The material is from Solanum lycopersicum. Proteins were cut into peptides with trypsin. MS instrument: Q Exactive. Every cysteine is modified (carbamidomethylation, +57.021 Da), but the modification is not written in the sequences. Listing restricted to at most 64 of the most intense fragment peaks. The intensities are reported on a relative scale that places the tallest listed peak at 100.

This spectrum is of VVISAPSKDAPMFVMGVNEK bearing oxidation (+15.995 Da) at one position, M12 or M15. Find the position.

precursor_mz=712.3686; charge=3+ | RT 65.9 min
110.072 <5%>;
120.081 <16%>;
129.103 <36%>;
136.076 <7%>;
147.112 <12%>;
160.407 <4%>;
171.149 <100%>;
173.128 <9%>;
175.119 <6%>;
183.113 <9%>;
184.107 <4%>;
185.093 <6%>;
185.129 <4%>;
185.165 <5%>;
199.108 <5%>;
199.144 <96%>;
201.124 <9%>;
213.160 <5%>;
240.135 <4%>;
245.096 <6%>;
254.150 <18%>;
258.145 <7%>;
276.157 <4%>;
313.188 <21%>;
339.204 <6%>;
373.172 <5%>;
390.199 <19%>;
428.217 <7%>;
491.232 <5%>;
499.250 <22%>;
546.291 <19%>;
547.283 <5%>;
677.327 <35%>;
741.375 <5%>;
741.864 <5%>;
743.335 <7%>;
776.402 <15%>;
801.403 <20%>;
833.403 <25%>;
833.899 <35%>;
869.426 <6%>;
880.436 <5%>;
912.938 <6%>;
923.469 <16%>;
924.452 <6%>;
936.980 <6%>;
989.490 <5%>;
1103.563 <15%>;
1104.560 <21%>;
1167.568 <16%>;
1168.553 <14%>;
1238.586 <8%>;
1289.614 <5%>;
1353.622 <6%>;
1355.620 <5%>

The peptide is VVISAPSKDAPM[Oxidation]FVMGVNEK; the site is M12. With the modification on M12 there is a fit to y6 at 677.327, y7 at 776.402 and y8 at 923.469; with it on M15 there is not.

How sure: very strong
Assigned peaks: 147.112 [y1 +K], 276.157 [y2 +E], 390.199 [y3 +N], 546.291 [y5 +GV], 677.327 [y6 +M], 776.402 [y7 +V], 923.469 [y8 +F], 1167.568 [y10 +PM[Oxidation]], 1238.586 [y11 +A], 1353.622 [y12 +D], 833.403 [y15++ +PSK], 199.144 [b2 +VV], 129.103 [y1-H2O], 258.145 [y2-H2O], 373.172 [y3-NH3], 1103.563 [y10-CH4SO], 801.403 [y15-CH4SO++], 171.149 [a2], 173.128 [int. IS-CO], 183.113 [int. IS-H2O], 185.093 [int. PS], 185.165 [int. VI-CO], 201.124 [int. IS], 213.160 [int. VI], 245.096 [int. PM[Oxidation]], 313.188 [int. PSK], 428.217 [int. PSKD], 491.232 [int. PM[Oxidation]FV], 499.250 [int. PSKDA], 120.081 [imm F], 833.899 [y15++ iso1], 1104.560 [y10-CH4SO iso1]